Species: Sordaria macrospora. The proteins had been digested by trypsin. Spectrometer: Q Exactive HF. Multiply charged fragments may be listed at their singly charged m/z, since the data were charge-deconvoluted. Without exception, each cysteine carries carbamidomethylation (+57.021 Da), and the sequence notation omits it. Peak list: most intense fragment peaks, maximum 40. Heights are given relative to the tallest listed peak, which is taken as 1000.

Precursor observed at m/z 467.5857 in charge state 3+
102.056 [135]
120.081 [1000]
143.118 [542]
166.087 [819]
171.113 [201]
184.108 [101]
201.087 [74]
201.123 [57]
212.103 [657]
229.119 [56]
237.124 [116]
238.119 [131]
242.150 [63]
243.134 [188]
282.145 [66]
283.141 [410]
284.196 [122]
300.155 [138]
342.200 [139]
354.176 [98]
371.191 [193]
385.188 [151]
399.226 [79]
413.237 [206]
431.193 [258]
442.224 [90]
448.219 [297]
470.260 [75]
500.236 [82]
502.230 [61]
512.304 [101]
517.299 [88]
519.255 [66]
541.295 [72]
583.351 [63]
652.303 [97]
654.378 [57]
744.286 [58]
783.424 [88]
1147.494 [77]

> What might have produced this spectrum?
GLIEVAAEVAPNAF [99%]

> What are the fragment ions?
102.06 (immonium E) | 120.08 (immonium F) | 143.12 (a2) | 166.09 (y1) | 171.11 (b2) | 184.11 (PN-CO internal) | 201.09 (AE internal) | 201.12 (EV-CO internal) | 212.10 (PN internal) | 229.12 (EV internal) | 237.12 (y2) | 242.15 (VAA internal) | 243.13 (IE internal) | 282.15 (EVA-H2O internal) | 283.14 (APN internal) | 284.20 (b3) | 300.16 (EVA internal) | 342.20 (IEV internal) | 354.18 (APNA internal) | 371.19 (EVAA internal) | 413.24 (b4) | 431.19 (y4-NH3) | 448.22 (y4) | 502.23 (y5-NH3) | 512.30 (b5) | 519.26 (y5) | 583.35 (b6) | 654.38 (b7) | 783.42 (b8)

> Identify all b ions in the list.
b2, b3, b4, b5, b6, b7 and b8.